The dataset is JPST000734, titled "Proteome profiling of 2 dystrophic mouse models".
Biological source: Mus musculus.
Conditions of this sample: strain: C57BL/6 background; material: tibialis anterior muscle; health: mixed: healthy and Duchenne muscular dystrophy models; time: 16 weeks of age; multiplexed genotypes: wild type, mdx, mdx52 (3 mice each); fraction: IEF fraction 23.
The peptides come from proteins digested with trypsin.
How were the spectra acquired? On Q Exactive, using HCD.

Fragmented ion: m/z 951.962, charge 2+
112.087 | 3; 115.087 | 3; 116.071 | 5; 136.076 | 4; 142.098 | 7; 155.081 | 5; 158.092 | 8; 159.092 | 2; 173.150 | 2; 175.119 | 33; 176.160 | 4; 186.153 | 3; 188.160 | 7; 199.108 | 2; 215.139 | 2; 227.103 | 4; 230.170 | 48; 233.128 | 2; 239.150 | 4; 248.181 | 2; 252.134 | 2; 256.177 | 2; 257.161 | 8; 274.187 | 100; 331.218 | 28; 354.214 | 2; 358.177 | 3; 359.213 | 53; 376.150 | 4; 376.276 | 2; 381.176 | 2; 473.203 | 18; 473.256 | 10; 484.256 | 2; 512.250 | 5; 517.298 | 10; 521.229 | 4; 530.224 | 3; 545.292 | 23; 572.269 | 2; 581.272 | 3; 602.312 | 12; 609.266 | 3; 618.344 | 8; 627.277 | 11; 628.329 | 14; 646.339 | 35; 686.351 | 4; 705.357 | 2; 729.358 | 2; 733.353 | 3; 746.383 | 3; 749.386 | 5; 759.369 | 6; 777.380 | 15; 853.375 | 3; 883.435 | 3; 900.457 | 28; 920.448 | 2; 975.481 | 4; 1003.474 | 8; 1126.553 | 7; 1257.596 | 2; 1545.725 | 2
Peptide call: [+229.1629]-EWTMPEPGPPYDVR [90%]
Explained intensity: 84%
Protein match: Myomesin-3 (Myom3, A2ABU4)
Organism: Mus musculus
Measured neutral mass: 1901.909 Da
Order taken from the database: P5-E6, P7-G8, P9-D12
Annotation: 112.087 Imm-R-NH3; 136.076 Imm-Y; 155.081 internal PG; 158.092 y1-NH3; 159.092 Imm-W; 175.119 y1; 199.108 internal PE-CO; 227.103 internal PE; 230.170 whole tag; 252.134 internal PGP; 256.177 y2-H2O; 257.161 y2-NH3; 274.187 y2; 331.218 a1; 358.177 internal PPY; 359.213 b1; 376.150 internal PYD; 381.176 internal PEPG; 473.203 internal PPYD; 512.250 internal PGPPY; 517.298 a2; 545.292 b2; 572.269 internal PPYDV; 618.344 a3; 627.277 internal PGPPYD; 628.329 b3-H2O; 646.339 b3; 729.358 y6-NH3; 746.383 y6; 749.386 a4; 759.369 b4-H2O; 777.380 b4; 883.435 y8-NH3; 900.457 y8; 975.481 a6; 1003.474 b6; 1126.553 y10; 1257.596 y11